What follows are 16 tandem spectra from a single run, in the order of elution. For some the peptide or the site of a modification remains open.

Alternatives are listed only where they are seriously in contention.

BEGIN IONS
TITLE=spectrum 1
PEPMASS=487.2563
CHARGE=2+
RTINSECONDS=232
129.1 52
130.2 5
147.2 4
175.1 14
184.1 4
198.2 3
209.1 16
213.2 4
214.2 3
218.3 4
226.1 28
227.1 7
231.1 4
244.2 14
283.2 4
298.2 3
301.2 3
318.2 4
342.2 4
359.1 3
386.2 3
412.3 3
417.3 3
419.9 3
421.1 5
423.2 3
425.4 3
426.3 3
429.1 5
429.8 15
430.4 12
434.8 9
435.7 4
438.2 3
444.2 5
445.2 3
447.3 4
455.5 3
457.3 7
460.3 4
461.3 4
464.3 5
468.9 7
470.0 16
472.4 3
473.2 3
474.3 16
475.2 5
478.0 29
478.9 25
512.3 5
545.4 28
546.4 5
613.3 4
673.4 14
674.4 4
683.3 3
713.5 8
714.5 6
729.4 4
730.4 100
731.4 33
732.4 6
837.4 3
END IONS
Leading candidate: DKGQAGLQ[Deamidated]R - 0.98
Matched peaks:
mz,ion
175.1,y(1)
417.3,y(3)
474.3,y(4)
545.4,y(5)
673.4,y(6)
730.4,y(7)
429.8,y(8)++
244.2,b(2)
301.2,b(3)
429.1,b(4)
457.3,y(4)-NH3
713.5,y(7)-NH3
226.1,b(2)-H2O
283.2,b(3)-H2O
412.3,b(4)-NH3
478.0,parent-H2O++
475.2,y(4) M+1
546.4,y(5) M+1
674.4,y(6) M+1
731.4,y(7) M+1

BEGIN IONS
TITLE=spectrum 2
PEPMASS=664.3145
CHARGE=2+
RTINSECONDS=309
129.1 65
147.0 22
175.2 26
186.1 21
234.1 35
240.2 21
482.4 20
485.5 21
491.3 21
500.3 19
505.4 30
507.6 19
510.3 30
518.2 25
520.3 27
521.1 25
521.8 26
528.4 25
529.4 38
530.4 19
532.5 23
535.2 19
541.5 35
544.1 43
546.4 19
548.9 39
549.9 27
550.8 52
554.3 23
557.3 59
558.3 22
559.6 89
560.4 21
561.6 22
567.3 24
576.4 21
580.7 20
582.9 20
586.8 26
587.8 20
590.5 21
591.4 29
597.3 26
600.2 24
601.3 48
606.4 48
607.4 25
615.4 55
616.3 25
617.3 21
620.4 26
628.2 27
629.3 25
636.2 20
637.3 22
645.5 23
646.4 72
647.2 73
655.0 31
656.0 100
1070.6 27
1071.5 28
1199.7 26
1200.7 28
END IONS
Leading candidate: KEFEM[Oxidation]SNLQ[Deamidated]GK - 0.60; else KEFEM[Oxidation]SN[Deamidated]LQGK - 0.05
Matched peaks, taking the likeliest candidate:
mz,ion
147.0,y(1)
647.2,y(6)
1070.6,y(9)
1199.7,y(10)
600.2,y(10)++
129.1,y(1)-H2O
186.1,y(2)-H2O
240.2,b(2)-H2O
591.4,b(10)++ or y(10)-H2O++
655.0,parent-H2O++

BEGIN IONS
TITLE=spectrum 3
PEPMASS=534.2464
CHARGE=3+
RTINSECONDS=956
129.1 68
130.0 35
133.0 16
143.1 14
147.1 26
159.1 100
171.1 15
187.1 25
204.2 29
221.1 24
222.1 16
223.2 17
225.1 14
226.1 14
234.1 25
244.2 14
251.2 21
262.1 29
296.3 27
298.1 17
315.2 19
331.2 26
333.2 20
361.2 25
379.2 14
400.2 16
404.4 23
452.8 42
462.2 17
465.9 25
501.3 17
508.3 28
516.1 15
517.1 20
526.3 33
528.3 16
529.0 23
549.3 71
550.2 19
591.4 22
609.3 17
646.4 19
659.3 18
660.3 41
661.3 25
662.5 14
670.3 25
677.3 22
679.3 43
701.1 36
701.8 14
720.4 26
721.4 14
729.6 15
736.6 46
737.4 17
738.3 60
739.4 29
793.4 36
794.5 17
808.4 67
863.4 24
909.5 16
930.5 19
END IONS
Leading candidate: HIQETEWQSQ[Deamidated]EGK - 0.99
Matched peaks:
mz,ion
147.1,y(1)
204.2,y(2)
333.2,y(3)
462.2,y(4)
549.3,y(5)
677.3,y(6)
863.4,y(7)
251.2,b(2)
379.2,b(3)
508.3,b(4)
609.3,b(5)
738.3,b(6)
129.1,y(1)-H2O
187.1,y(2)-NH3
315.2,y(3)-H2O
720.4,b(6)-H2O
528.3,parent-H2O+++
159.1,W immonium
550.2,y(5) M+1
721.4,b(6)-H2O M+1
739.4,b(6) M+1

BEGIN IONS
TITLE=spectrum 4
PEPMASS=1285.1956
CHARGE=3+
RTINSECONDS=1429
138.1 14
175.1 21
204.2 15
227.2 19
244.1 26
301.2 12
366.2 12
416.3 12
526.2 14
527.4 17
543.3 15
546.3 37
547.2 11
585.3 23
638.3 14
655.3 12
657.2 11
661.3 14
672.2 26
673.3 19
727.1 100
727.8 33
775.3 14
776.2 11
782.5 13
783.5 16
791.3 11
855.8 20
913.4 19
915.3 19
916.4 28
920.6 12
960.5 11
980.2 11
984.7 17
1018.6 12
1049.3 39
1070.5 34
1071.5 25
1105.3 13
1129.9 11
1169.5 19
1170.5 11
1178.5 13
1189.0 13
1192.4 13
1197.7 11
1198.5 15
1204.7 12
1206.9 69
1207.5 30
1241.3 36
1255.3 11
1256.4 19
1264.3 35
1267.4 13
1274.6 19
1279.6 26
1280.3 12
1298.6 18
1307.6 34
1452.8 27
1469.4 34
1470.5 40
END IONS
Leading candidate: DQGN[Deamidated]QEQDPNISN[Deamidated]GEEEEEKEPGEVGTHNDNQER - 0.30; else DQGNQEQDPNISN[Deamidated]GEEEEEKEPGEVGTHN[Deamidated]DNQER - 0.20; else DQGNQEQDPN[Deamidated]ISN[Deamidated]GEEEEEKEPGEVGTHNDNQER - 0.10; else DQGNQEQ[Deamidated]DPNISN[Deamidated]GEEEEEKEPGEVGTHNDNQER - 0.10
Matched peaks, taking the likeliest candidate:
mz,ion
175.1,y(1)
546.3,y(4)
661.3,y(5)
775.3,y(6)
1070.5,y(9)
1169.5,y(10)
585.3,y(10)++
1298.6,y(11)
1452.8,y(13)
727.1,y(13)++
984.7,y(17)++
1049.3,y(18)++
1206.9,y(21)++
1264.3,y(22)++
1307.6,y(23)++
1469.4,y(26)++
980.2,y(26)+++
1018.6,y(27)+++
244.1,b(2)
301.2,b(3)
416.3,b(4)
916.4,b(8)
1197.7,y(21)-H2O++
227.2,b(2)-NH3
526.2,b(5)-H2O
655.3,b(6)-H2O
1279.6,parent-H2O+++
547.2,y(4) M+1
1071.5,y(9) M+1
1170.5,y(10) M+1

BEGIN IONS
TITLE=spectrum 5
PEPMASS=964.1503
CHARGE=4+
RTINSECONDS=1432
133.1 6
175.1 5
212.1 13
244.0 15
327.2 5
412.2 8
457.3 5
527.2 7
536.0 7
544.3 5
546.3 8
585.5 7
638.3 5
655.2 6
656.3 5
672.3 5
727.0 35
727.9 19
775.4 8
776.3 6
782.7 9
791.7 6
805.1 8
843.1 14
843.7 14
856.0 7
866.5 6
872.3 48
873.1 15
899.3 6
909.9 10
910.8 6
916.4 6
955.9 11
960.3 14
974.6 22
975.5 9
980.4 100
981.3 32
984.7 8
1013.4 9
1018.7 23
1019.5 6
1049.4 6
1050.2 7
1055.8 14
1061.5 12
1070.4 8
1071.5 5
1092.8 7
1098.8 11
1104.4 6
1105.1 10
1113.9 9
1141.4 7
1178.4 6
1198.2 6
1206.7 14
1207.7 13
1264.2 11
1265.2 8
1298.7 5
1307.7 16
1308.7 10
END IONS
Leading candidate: DQGNQ[Deamidated]EQDPNISNGEEEEEKEPGEVGTHN[Deamidated]DNQER - 0.30; else DQGN[Deamidated]QEQDPNISNGEEEEEKEPGEVGTHN[Deamidated]DNQER - 0.20; else DQGNQ[Deamidated]EQDPNISN[Deamidated]GEEEEEKEPGEVGTHNDNQER - 0.10; else DQGN[Deamidated]QEQDPNISN[Deamidated]GEEEEEKEPGEVGTHNDNQER - 0.05
Matched peaks, taking the likeliest candidate:
mz,ion
175.1,y(1)
546.3,y(4)
457.3,y(7)++
856.0,y(15)++
1049.4,y(18)++
1113.9,y(19)++
1264.2,y(22)++
843.1,y(22)+++
1307.7,y(23)++
872.3,y(23)+++
909.9,y(24)+++
980.4,y(26)+++
1018.7,y(27)+++
1061.5,y(28)+++
244.0,b(2)
544.3,b(5)
916.4,b(8)
1013.4,b(9)
1105.1,y(19)-H2O++
1298.7,y(23)-H2O++
655.2,b(6)-H2O
899.3,b(8)-NH3

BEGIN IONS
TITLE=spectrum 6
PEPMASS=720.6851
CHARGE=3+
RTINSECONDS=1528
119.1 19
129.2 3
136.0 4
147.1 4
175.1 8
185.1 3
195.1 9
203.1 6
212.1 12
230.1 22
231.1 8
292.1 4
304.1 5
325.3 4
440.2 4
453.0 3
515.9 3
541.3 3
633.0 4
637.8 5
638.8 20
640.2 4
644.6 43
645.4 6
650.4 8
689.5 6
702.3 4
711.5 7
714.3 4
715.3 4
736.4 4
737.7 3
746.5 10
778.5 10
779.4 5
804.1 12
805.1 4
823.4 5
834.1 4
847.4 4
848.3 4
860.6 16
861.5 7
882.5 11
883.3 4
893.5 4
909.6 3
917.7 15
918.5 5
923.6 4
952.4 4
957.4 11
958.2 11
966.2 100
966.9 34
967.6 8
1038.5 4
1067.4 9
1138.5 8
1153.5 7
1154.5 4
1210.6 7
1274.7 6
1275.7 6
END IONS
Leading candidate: TQPNLDNCPFHDQPHLKR - 0.99
Matched peaks:
mz,ion
175.1,y(1)
650.4,y(5)
778.5,y(6)
893.5,y(7)
515.9,y(8)++
1274.7,y(10)
637.8,y(10)++
689.5,y(11)++
746.5,y(12)++
804.1,y(13)++
860.6,y(14)++
917.7,y(15)++
966.2,y(16)++
644.6,y(16)+++
230.1,b(2)
212.1,b(2)-H2O
957.4,y(16)-H2O++ or y(16)-NH3++
779.4,y(6) M+1

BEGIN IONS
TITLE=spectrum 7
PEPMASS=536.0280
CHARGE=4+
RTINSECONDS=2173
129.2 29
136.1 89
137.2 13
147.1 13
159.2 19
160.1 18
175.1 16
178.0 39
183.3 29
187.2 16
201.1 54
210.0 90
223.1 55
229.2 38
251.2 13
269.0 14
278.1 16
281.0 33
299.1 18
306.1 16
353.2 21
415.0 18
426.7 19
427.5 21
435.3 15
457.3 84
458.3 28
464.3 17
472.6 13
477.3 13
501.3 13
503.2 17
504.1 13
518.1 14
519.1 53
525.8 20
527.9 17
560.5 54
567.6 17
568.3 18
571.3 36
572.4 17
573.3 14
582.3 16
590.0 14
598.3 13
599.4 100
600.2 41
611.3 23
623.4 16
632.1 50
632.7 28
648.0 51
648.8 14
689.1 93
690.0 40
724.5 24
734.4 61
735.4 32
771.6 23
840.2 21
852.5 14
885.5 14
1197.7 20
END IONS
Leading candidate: RGHLFLQTDQ[Deamidated]PIYNPGQR - 0.35
Matched peaks:
mz,ion
175.1,y(1)
457.3,y(4)
229.2,y(4)++
571.3,y(5)
734.4,y(6)
464.3,b(4)
611.3,b(5)
306.1,b(5)++
724.5,b(6)
852.5,b(7)
477.3,b(8)++
1197.7,b(10)
599.4,b(10)++
648.0,b(11)++
525.8,b(9)-H2O++
129.2,a(1)
136.1,Y immonium
458.3,y(4) M+1
572.4,y(5) M+1
735.4,y(6) M+1

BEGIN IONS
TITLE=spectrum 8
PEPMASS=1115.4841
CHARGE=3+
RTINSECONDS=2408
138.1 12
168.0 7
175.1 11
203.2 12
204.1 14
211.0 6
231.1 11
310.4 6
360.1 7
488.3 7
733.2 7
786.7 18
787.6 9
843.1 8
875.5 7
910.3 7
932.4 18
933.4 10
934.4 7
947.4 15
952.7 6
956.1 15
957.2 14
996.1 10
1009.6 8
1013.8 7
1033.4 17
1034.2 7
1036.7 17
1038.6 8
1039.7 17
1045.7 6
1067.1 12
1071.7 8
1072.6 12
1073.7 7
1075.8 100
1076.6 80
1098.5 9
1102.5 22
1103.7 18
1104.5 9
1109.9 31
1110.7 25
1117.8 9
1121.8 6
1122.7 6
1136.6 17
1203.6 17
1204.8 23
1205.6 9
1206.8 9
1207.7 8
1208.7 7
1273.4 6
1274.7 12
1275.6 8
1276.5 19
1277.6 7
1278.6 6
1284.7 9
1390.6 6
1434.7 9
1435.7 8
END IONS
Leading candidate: MVQEQC[Carbamidomethyl]C[Carbamidomethyl]HSQ[Deamidated]LEELHC[Carbamidomethyl]ATGISLANEQDR - 0.60; else MVQ[Deamidated]EQC[Carbamidomethyl]C[Carbamidomethyl]HSQLEELHC[Carbamidomethyl]ATGISLANEQDR - 0.15; else MVQEQ[Deamidated]C[Carbamidomethyl]C[Carbamidomethyl]HSQLEELHC[Carbamidomethyl]ATGISLANEQDR - 0.10
Matched peaks, taking the likeliest candidate:
mz,ion
175.1,y(1)
932.4,y(8)
1045.7,y(9)
1102.5,y(10)
1203.6,y(11)
1274.7,y(12)
1434.7,y(13)
786.7,y(14)++
843.1,y(15)++
1136.6,y(20)++
910.3,y(23)+++
996.1,y(25)+++
231.1,b(2)
488.3,b(4)
956.1,b(15)++
1071.7,b(17)++
1121.8,b(18)++
1390.6,b(24)-H2O++
203.2,a(2)
1109.9,parent-H2O+++
933.4,y(8) M+1
1103.7,y(10) M+1
1275.6,y(12) M+1
1435.7,y(13) M+1

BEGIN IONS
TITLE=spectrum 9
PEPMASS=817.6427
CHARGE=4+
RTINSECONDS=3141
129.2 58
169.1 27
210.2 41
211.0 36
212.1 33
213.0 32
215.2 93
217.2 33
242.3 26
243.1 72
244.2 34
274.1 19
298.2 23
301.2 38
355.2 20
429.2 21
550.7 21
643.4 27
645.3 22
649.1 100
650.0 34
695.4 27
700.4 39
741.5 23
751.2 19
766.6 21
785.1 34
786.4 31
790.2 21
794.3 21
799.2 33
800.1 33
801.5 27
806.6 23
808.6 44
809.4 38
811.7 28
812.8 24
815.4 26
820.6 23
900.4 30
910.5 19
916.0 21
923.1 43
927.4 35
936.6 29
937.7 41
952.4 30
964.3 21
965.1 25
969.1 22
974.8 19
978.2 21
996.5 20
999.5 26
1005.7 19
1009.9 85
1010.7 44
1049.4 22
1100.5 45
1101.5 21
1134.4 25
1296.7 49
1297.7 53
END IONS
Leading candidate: LESEETM[Oxidation]VLEAHDAQGDVPVTVTVHDFPGK as its M+1 isotope - 0.85
Matched peaks:
mz,ion
301.2,y(3)
700.4,y(6)
900.4,y(8)
999.5,y(9)
1100.5,y(10)
550.7,y(10)++
1296.7,y(12)
649.1,y(12)++
1009.9,y(19)++
243.1,b(2)
786.4,b(14)++
936.6,b(17)++
1134.4,b(21)++
129.2,y(1)-H2O
927.4,b(17)-H2O++
215.2,a(2)
1101.5,y(10) M+1

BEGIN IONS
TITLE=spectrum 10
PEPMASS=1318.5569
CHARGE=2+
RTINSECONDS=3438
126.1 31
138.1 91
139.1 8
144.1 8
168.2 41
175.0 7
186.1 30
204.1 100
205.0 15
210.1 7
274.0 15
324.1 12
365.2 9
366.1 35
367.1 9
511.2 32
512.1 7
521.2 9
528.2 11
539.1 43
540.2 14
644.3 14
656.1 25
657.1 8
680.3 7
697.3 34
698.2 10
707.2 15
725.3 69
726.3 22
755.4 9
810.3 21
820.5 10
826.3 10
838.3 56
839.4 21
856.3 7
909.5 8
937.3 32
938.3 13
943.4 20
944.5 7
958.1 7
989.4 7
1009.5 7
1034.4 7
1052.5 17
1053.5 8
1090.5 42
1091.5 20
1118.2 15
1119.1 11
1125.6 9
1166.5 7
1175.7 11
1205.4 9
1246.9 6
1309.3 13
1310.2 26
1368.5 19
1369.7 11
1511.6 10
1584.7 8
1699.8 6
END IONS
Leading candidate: GNDDHWIVDTDYDTYAVQYSCR - 0.99
Matched peaks:
mz,ion
175.0,y(1)
365.2,y(3)
528.2,y(4)
755.4,y(6)
826.3,y(7)
989.4,y(8)
1090.5,y(9)
1205.4,y(10)
1368.5,y(11)
1584.7,y(13)
1699.8,y(14)
1118.2,y(18)++
1175.7,y(19)++
539.1,b(5)
725.3,b(6)
838.3,b(7)
937.3,b(8)
1052.5,b(9)
1166.5,y(19)-H2O++
521.2,b(5)-H2O
707.2,b(6)-H2O
1034.4,b(9)-H2O
144.1,a(2)
697.3,a(6)
810.3,a(7)
909.5,a(8)
1125.6,a(10)
511.2,a(5) or y(4)-NH3
1309.3,parent-H2O++
540.2,b(5) M+1
726.3,b(6) M+1
839.4,b(7) M+1
938.3,b(8) M+1
1053.5,b(9) M+1
1091.5,y(9) M+1
1369.7,y(11) M+1

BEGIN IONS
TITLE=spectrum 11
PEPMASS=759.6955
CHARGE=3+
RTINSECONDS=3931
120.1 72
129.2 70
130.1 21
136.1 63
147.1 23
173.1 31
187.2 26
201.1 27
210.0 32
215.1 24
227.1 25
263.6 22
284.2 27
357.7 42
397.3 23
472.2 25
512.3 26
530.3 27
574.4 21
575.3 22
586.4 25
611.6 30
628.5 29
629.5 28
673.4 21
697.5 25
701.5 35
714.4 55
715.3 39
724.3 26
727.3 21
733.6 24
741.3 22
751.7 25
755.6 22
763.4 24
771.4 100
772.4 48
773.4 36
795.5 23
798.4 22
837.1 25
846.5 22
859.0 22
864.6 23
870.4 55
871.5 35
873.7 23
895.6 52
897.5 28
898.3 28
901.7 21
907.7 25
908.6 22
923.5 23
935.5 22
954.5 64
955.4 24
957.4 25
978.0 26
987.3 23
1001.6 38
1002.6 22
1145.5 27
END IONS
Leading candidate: EGCEAIVDTGTSLMVGPVDEVR - 0.60
Matched peaks:
mz,ion
714.4,y(6)
357.7,y(6)++
771.4,y(7)
870.4,y(8)
1001.6,y(9)
187.2,b(2)
472.2,b(5)-H2O
957.4,b(10)-H2O
575.3,a(6)
772.4,y(7) M+1
871.5,y(8) M+1

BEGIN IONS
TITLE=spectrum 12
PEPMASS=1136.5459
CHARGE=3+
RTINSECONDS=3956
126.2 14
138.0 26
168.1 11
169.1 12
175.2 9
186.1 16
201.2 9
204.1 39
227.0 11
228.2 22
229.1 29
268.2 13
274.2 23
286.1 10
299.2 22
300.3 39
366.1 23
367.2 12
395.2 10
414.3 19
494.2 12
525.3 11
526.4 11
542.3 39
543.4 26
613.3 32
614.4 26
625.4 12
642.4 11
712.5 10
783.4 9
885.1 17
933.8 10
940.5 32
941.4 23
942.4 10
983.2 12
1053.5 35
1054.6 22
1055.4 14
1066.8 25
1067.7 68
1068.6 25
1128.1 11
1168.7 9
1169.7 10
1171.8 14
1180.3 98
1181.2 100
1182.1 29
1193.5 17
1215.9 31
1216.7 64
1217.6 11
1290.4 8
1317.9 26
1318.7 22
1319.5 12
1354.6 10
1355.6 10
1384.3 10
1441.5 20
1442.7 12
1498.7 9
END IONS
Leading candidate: VQ[Deamidated]ALNDMGFAPEPAVVMGHSGEDLPMVAPGNVR as its M+1 isotope - 0.80
Matched peaks:
mz,ion
175.2,y(1)
274.2,y(2)
542.3,y(5)
613.3,y(6)
712.5,y(7)
940.5,y(9)
1053.5,y(10)
933.8,y(18)++
1180.3,y(23)++
1215.9,y(24)++
1317.9,y(26)++
229.1,b(2)
300.3,b(3)
642.4,b(6)
395.2,b(4)-H2O
201.2,a(2)
983.2,y(19)++ or b(19)++
1168.7,y(11) or b(23)-H2O++
1354.6,y(13) or b(13)-NH3
941.4,y(9) M+1
1054.6,y(10) M+1

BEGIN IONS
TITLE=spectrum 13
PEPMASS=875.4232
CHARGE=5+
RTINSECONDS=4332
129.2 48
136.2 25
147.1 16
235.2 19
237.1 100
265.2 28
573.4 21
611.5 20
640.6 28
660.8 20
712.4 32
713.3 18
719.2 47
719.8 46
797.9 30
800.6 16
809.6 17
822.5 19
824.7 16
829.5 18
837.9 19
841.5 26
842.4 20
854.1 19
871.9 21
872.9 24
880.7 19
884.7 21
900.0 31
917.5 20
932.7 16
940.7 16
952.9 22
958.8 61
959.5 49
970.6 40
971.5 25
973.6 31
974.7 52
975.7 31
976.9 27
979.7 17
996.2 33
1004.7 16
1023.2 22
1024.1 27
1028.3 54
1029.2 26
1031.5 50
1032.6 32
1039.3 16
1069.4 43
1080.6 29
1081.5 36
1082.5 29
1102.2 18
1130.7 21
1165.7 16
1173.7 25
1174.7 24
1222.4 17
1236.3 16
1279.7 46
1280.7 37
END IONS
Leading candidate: TYETTLEKCCAAADPHECYAKVFDEFKPLVEEPQNLIK - 0.90
Matched peaks:
mz,ion
147.1,y(1)
712.4,y(6)
841.5,y(7)
970.6,y(8)
1279.7,y(11)
640.6,y(11)++
900.0,y(15)++
973.6,y(16)++
1023.2,y(17)++
880.7,y(22)+++
958.8,y(24)+++
1222.4,y(32)+++
265.2,b(2)
932.7,b(17)++
940.7,b(25)+++
129.2,y(1)-H2O
237.1,a(2)
1069.4,y(9) or b(9)
1102.2,y(29)+++ or b(29)+++
871.9,parent-H2O^5
136.2,Y immonium
713.3,y(6) M+1
971.5,y(8) M+1
1280.7,y(11) M+1

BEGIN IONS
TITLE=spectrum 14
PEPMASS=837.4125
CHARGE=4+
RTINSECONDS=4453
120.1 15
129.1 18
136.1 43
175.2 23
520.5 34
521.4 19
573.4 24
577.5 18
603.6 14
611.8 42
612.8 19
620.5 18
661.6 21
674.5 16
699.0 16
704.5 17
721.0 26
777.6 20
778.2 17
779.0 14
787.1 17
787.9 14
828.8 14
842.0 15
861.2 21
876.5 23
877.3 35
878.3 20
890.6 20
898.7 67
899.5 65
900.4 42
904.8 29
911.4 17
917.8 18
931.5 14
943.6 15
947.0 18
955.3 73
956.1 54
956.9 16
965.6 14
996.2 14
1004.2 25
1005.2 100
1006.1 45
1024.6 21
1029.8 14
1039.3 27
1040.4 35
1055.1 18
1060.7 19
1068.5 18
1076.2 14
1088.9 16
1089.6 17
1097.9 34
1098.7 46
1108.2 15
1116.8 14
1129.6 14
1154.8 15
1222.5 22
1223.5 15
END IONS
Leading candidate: RM[Oxidation]PC[Carbamidomethyl]AEDYLSVVLNQ[Deamidated]LC[Carbamidomethyl]VLHEKTPVSDR - 0.60; else RMP[Oxidation]C[Carbamidomethyl]AEDYLSVVLNQ[Deamidated]LC[Carbamidomethyl]VLHEKTPVSDR - 0.10; else RM[Oxidation]PC[Carbamidomethyl]AEDYLSVVLN[Deamidated]QLC[Carbamidomethyl]VLHEKTPVSDR - 0.10
Matched peaks, taking the likeliest candidate:
mz,ion
175.2,y(1)
573.4,y(5)
674.5,y(6)
931.5,y(8)
1068.5,y(9)
721.0,y(12)++
777.6,y(13)++
842.0,y(14)++
898.7,y(15)++
955.3,y(16)++
1005.2,y(17)++
1097.9,y(19)++
1154.8,y(20)++
876.5,b(7)
1039.3,b(8)
520.5,b(8)++
620.5,b(10)++
1222.5,b(10)-NH3
136.1,Y immonium
1223.5,b(10)-NH3 M+1

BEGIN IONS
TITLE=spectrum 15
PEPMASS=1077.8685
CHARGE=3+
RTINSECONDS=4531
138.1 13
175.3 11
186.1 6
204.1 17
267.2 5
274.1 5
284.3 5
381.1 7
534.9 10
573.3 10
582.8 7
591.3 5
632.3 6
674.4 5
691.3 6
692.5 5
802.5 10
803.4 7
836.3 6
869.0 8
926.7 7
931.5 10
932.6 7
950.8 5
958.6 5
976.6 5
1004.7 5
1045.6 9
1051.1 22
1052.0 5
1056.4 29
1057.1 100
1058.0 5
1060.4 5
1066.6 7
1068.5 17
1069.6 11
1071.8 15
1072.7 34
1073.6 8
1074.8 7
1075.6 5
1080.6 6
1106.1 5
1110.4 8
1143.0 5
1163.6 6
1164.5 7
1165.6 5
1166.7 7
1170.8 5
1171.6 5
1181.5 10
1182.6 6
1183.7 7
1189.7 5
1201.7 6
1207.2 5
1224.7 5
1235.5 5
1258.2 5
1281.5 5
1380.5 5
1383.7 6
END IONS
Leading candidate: RM[Oxidation]PCAEDYLSVVLNQLCVLHEKTPVSDR - 0.70; else RMP[Oxidation]CAEDYLSVVLNQLCVLHEKTPVSDR - 0.20
Matched peaks, taking the likeliest candidate:
mz,ion
175.3,y(1)
573.3,y(5)
674.4,y(6)
802.5,y(7)
931.5,y(8)
1068.5,y(9)
534.9,y(9)++
1181.5,y(10)
591.3,y(10)++
1383.7,y(12)
926.7,y(16)++
1281.5,b(11)
1380.5,b(12)
1163.6,y(10)-H2O
1164.5,b(10)-H2O
1071.8,parent-H2O+++
1072.7,parent-NH3+++
932.6,y(8) M+1
1069.6,y(9) M+1
1165.6,b(10)-H2O M+1

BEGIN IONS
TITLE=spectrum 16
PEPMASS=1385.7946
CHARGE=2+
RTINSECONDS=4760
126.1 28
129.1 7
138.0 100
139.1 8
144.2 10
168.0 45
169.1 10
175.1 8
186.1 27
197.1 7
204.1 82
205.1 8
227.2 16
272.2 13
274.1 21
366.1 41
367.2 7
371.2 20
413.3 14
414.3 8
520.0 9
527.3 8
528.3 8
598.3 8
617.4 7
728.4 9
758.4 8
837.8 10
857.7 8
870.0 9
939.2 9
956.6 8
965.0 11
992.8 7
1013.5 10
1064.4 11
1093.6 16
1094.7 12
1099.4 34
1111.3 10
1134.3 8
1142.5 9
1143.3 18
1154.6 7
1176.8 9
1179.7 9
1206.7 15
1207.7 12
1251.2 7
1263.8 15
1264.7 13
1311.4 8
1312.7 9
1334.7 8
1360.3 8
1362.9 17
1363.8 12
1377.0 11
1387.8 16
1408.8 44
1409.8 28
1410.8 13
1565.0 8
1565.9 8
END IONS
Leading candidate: LLLFSPSVVHLGVPLSVGVQLQ[Deamidated]DVPR - 0.95
Matched peaks:
mz,ion
175.1,y(1)
272.2,y(2)
371.2,y(3)
728.4,y(6)
1408.8,y(13)
1565.0,y(15)
1099.4,y(21)++
227.2,b(2)
758.4,b(7)
857.7,b(8)
956.6,b(9)
1206.7,b(11)
1263.8,b(12)
1362.9,b(13)
598.3,y(5)-NH3
1093.6,b(10) or y(10)-H2O
1377.0,parent-H2O++
1207.7,b(11) M+1
1264.7,b(12) M+1
1363.8,b(13) M+1
1409.8,y(13) M+1
1565.9,y(15) M+1

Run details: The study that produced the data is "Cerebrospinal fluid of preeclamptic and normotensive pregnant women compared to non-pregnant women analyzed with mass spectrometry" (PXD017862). Sample origin: Homo sapiens. The peptides come from proteins digested with trypsin. Acquisition details: instrument Orbitrap Fusion Lumos, fragmentation HCD. Fragments were measured at unit resolution, so match them within 0.5 m/z.